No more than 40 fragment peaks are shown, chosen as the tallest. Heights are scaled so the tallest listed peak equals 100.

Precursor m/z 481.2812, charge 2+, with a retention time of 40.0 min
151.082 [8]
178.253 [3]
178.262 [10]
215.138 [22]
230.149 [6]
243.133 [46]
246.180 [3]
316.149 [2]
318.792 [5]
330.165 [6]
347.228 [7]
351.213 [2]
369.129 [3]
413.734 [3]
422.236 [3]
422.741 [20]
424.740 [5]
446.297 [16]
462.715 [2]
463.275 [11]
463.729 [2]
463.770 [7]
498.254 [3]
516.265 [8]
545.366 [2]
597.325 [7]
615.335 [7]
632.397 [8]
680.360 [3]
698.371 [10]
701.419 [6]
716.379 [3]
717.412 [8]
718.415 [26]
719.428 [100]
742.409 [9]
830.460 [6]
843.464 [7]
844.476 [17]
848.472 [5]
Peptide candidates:
- IESSVVTKV, probability 0.99
Modified residues: none
Calculated monoisotopic mass: 960.5492 Da
Precursor mass error: -1.4 ppm
Matched intensity: 74%
Source protein: P2X purinoceptor 3 (P2RX3, P56373)
Location: 56-64
Measured neutral mass: 960.548 Da
Order not shown by the fragments: none
What each peak is: 215.138 = a2 | 230.149 = TK internal | 243.133 = b2 | 246.180 = y2 | 330.165 = b3 | 347.228 = y3 | 351.213 = y7-H2O^2+ | 413.734 = b8-H2O^2+ | 422.741 = b8^2+ | 424.740 = y8^2+ | 446.297 = y4 | 498.254 = b5-H2O | 516.265 = b5 | 545.366 = y5 | 597.325 = b6-H2O | 615.335 = b6 | 632.397 = y6 | 698.371 = b7-H2O | 701.419 = y7-H2O | 716.379 = b7 | 719.428 = y7 | 830.460 = y8-H2O | 844.476 = b8 | 848.472 = y8

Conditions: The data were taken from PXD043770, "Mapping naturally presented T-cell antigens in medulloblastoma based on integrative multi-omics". Taxonomy: Homo sapiens. Conditions of this sample: material: brain tumor tissue; clinical group: medulloblastoma; extract: HLA class I immunoprecipitation (W6/32). These are peptides measured without any protease digest. The instrument in this experiment was Orbitrap Fusion Lumos; ions were fragmented by CID.